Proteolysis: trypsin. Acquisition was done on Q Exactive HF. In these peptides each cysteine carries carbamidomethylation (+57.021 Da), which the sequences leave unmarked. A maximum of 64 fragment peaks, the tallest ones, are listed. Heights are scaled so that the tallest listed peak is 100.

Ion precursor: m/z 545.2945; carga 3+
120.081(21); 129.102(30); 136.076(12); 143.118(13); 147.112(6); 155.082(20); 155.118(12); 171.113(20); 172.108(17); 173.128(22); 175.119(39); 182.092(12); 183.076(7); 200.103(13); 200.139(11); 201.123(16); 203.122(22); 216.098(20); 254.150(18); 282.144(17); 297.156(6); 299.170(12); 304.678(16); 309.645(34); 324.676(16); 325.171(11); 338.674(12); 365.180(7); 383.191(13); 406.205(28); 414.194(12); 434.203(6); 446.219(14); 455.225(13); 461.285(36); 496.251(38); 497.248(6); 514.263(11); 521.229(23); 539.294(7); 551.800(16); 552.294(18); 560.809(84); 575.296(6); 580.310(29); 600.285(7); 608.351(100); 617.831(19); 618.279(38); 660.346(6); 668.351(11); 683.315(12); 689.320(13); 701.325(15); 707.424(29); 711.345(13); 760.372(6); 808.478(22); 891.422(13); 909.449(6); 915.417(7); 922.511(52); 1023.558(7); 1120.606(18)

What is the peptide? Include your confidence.
QAVTNPTNTIFGSKR (prob. 0.99)

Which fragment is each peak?
120.08 imm(F) | 143.12 internal-AV-CO | 171.11 internal-AV | 172.11 a2 | 175.12 y1 | 182.09 b2-H2O | 183.08 b2-NH3 | 200.10 b2 | 216.10 internal-TN | 282.14 b3-NH3 | 299.17 b3 | 383.19 b4-NH3 | 496.25 b5-H2O | 514.26 b5 | 539.29 precursor-H2O^3 | 551.80 y10-H2O^2 | 552.29 y10-NH3^2 | 560.81 y10^2 | 617.83 y11^2 | 668.35 y12^2 | 707.42 y6 | 909.45 b9-H2O | 922.51 y8 | 1023.56 y9 | 1120.61 y10
Likely interfering peptide: TVHDFTVDTPDGSSR (3+), giving 201.12 b2 | 406.21 y4 | 521.23 y5 | 701.33 b6 | 915.42 b8